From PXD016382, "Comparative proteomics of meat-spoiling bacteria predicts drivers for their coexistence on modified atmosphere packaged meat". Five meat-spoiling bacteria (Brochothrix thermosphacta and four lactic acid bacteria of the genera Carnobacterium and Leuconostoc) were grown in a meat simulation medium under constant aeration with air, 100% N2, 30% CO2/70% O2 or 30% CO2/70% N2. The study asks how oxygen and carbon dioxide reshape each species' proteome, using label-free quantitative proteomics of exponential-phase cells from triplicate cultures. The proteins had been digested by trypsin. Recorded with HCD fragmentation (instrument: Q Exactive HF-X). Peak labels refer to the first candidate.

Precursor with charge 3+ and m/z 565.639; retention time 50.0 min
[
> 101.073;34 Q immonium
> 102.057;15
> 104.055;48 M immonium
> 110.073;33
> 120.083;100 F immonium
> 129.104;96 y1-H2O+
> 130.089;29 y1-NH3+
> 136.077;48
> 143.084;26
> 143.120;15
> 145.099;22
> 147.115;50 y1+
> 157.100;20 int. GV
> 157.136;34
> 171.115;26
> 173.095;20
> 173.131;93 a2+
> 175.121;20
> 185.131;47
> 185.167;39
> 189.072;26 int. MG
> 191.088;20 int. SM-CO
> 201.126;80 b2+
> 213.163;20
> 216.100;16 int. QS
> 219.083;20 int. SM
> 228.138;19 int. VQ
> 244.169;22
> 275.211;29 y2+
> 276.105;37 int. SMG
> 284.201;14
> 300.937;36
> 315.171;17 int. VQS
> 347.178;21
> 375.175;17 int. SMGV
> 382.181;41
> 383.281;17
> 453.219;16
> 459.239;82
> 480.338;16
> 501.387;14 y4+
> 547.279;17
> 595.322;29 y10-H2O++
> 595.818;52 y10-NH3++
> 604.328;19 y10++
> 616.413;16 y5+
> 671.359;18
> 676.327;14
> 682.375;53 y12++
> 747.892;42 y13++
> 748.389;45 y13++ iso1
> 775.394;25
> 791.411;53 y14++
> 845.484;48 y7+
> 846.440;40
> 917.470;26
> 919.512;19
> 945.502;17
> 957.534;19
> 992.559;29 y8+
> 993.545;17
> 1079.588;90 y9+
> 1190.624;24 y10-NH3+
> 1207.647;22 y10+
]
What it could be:
1. LSMGVQSFNDDLLKK: high
Chemical formula: C74H123N19O24S | Explained intensity: 60% | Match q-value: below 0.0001